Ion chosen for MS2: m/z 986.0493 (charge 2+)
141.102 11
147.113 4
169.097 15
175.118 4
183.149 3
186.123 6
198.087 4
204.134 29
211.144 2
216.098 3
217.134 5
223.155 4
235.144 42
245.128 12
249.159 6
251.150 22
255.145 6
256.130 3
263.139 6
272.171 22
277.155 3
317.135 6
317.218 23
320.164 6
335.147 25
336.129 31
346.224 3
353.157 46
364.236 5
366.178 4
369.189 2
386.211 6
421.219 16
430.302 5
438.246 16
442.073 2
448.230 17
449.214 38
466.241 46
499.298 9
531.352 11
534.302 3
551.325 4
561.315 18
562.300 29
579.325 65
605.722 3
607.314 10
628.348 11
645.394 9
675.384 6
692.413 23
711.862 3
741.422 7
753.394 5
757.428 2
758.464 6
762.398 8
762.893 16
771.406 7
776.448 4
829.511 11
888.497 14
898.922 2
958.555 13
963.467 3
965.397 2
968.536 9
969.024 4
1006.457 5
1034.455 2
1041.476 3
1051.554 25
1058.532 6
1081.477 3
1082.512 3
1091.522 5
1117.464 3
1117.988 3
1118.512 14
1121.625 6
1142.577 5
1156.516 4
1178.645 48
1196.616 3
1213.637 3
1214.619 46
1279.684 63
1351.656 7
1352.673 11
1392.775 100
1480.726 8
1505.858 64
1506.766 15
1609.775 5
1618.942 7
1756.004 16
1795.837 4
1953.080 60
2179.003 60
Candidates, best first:
- QSHLILTGYEALNTLLGK (firm)
Error: +0.2 ppm | Intensity explained: 60% | Bonds covered: 16 of 17 | Measured neutral mass: 1970.084 Da | Order not shown by the fragments: Q1-S2
Peaks accounted for:
147.11	y1
204.13	y2
317.22	y3
430.30	y4
531.35	y5
645.39	y6
829.51	y8
958.56	y9
1121.63	y10
561.32	y10^2+
1178.65	y11
1279.68	y12
1392.78	y13
1505.86	y14
1618.94	y15
1756.00	y16
216.10	b2
353.16	b3
466.24	b4
579.33	b5
692.41	b6
1142.58	b10
607.31	b11^2+
771.41	b14^2+
186.12	y2-H2O
198.09	b2-H2O
335.15	b3-H2O
336.13	b3-NH3
448.23	b4-H2O
449.21	b4-NH3
562.30	b5-NH3
675.38	b6-NH3
762.40	b14-H2O^2+
762.89	b14-NH3^2+
438.25	a4
223.16	HL-CO internal
251.15	HL internal
364.24	HLI internal

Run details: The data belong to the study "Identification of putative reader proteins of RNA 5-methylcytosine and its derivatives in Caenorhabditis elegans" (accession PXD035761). The sample originates from Caenorhabditis elegans. Conditions of this sample: material: whole worm lysate, RNA bait pulldown; time: gravid adult; medium: NGM plates with E. coli HB101. Peptides were produced with trypsin as the protease. Instrument of acquisition: Q Exactive. Fragment m/z values are singly charged equivalents where a charge could be assigned, and as recorded otherwise.